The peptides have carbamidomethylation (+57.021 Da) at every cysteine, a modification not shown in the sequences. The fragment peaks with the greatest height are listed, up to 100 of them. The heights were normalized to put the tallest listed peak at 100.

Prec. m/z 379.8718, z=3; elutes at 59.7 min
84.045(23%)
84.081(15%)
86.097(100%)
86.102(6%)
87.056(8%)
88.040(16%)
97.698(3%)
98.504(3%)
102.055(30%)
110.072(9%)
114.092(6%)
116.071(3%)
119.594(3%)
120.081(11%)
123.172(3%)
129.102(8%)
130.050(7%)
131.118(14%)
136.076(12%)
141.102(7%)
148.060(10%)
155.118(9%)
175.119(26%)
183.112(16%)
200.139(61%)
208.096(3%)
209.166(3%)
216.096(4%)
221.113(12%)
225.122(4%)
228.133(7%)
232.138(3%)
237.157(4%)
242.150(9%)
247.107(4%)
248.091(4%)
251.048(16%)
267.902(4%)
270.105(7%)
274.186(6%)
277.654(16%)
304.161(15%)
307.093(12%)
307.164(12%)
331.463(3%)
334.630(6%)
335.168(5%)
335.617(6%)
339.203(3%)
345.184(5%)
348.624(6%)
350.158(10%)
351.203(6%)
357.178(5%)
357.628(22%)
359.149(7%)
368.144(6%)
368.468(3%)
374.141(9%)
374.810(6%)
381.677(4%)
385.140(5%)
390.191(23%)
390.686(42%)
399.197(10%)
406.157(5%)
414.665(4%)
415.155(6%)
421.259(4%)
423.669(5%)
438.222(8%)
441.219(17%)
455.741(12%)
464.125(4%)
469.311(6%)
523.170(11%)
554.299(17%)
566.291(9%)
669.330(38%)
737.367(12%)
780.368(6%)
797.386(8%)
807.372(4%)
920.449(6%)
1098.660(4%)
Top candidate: NILQDLHER
Est. probability: 99%
Precursor mass error: -0.2 ppm
Explained intensity: 56%
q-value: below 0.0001
Protein match: adenine deaminase (BATR1942_00810, A0ABM5LTD1)
Location: 262-270
Order not shown by the fragments: N1-I2
Identified fragments: 86.097 [imm L/I], 200.139 [a2], 390.686 [y6-NH3++], 669.330 [y5], 102.055 [imm E], 175.119 [y1], 390.191 [y6-H2O++], 84.045 [imm E-H2O], 554.299 [y4], 441.219 [y3], 88.040 [imm D], 277.654 [y4++], 304.161 [y2], 221.113 [y3++], 455.741 [y7++], 399.197 [y6++], 566.291 [b5-H2O], 242.150 [LQ internal], 110.072 [imm H], 87.056 [a1], 797.386 [y6], 228.133 [b2], 780.368 [y6-NH3], 357.178 [LQD internal], 335.168 [y5++]

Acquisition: The sample under study is from Bacillus atrophaeus ATCC 9372. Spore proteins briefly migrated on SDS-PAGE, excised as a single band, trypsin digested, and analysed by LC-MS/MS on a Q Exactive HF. Sample conditions: strain: ATCC 9372; material: spores; extract: SDS-PAGE single band, trypsin digest. Digestion was done with trypsin. The instrument was Q Exactive HF.